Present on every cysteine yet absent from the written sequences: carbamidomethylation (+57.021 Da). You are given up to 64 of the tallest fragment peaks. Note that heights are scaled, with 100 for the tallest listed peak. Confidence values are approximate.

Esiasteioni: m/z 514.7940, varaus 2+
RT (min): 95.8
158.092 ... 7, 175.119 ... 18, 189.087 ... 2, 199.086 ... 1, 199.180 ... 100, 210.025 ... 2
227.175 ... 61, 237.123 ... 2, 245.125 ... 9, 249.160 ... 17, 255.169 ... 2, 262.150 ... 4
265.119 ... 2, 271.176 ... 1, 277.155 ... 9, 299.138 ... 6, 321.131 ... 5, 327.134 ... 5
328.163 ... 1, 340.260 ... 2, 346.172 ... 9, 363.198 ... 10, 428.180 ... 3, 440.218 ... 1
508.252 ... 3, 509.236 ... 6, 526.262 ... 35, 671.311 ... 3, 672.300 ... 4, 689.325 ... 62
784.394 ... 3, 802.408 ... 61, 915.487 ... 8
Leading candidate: LLIYYTSR, 0.99
Chemical formula: C49H77N11O13
Mass error: +3.1 ppm
Explained intensity: 97%
Backbone bonds with an ion: 7 of 7
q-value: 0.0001
Order not shown by the fragments: none
Fragment ions: 158.092 = y1-NH3, 175.119 = y1, 189.087 = int TS, 199.180 = a2, 227.175 = b2, 237.123 = int YT-CO, 245.125 = y2-NH3, 249.160 = int IY-CO, 262.150 = y2, 265.119 = int YT, 277.155 = int IY, 299.138 = int YY-CO, 327.134 = int YY, 340.260 = b3, 346.172 = y3-NH3, 363.198 = y3, 428.180 = int YYT, 440.218 = int IYY, 508.252 = y4-H2O, 509.236 = y4-NH3, 526.262 = y4, 671.311 = y5-H2O, 672.300 = y5-NH3, 689.325 = y5, 784.394 = y6-H2O, 802.408 = y6, 915.487 = y7

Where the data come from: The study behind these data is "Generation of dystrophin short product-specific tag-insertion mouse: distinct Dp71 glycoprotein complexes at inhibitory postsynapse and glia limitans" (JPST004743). The analysed material came from Mus musculus. The proteins were cleaved with trypsin. The instrument in this experiment was Q Exactive; ions were fragmented by HCD.